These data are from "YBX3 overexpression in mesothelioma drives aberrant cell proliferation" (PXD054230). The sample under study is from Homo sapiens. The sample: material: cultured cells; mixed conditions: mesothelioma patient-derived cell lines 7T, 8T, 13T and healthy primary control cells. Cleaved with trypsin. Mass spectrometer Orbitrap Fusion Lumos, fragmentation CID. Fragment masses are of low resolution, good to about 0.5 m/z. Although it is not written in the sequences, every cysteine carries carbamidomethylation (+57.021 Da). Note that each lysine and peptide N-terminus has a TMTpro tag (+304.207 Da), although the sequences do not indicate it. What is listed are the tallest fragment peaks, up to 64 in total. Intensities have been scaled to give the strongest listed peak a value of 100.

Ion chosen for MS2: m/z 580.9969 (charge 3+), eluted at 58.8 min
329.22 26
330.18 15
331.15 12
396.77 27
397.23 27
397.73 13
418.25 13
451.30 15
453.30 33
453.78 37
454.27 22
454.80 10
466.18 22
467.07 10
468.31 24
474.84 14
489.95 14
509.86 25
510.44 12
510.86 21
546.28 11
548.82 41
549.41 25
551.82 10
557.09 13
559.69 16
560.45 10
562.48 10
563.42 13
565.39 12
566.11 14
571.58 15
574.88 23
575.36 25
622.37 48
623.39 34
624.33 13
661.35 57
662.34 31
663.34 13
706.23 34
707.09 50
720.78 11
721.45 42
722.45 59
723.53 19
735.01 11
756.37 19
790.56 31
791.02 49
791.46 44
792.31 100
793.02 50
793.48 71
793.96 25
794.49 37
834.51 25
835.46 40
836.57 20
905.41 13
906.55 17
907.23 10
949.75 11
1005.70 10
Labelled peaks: y1 = 451.30, b6²⁺ = 474.84, b7²⁺ = 510.44, y3 = 722.45, y3+i = 723.53
Top hit: RSGDLDARDK
ID confidence: likely
Could also be: none close